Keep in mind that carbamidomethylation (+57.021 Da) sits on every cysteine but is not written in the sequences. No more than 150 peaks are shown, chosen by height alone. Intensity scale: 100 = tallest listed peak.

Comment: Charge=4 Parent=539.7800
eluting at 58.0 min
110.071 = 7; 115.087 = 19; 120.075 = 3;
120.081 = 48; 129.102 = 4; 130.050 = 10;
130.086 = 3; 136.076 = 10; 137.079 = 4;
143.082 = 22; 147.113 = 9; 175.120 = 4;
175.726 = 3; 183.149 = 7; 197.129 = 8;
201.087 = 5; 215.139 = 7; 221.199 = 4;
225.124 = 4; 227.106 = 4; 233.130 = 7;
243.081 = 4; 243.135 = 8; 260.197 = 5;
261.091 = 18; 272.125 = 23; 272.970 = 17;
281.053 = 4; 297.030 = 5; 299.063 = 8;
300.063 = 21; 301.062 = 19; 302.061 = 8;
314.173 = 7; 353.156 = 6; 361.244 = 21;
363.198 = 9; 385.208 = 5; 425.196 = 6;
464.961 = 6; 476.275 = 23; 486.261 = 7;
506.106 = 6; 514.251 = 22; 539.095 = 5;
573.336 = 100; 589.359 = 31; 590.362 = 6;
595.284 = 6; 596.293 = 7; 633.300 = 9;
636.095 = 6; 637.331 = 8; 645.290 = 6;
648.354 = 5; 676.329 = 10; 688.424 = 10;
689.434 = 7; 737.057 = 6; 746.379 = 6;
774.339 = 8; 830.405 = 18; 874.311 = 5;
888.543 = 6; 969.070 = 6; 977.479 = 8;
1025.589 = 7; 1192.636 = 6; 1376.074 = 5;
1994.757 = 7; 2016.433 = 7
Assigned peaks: 147.113 is y1+; 260.197 is y2+; 361.244 is y3+; 476.275 is y4+; 589.359 is y5+; 688.424 is y6+; 888.543 is y8+; 1025.589 is y9+; 143.082 is b2+; 272.125 is b3+; 385.208 is b4+; 514.251 is b5+; 645.290 is b6+; 774.339 is b7+; 129.102 is y1-H2O+; 130.086 is y1-NH3+; 115.087 is a2+; 314.173 is int AEL; 110.071 is imm(H); 590.362 is y5+ iso1; 689.434 is y6+ iso1
ID: AAELEMELNEHSLVIDTLK selected as M+1, 90%
Monoisotopic mass: 2154.0878 Da | Bond coverage: 14 of 18 | Protein match: Prefoldin subunit 2 (PFDN2, Q9UHV9) | Protein's organism: Homo sapiens | Measured neutral mass: 2155.091 Da (M+1 peak)

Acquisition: This sample is of Homo sapiens origin. The peptides result from digestion with trypsin. These are HCD spectra.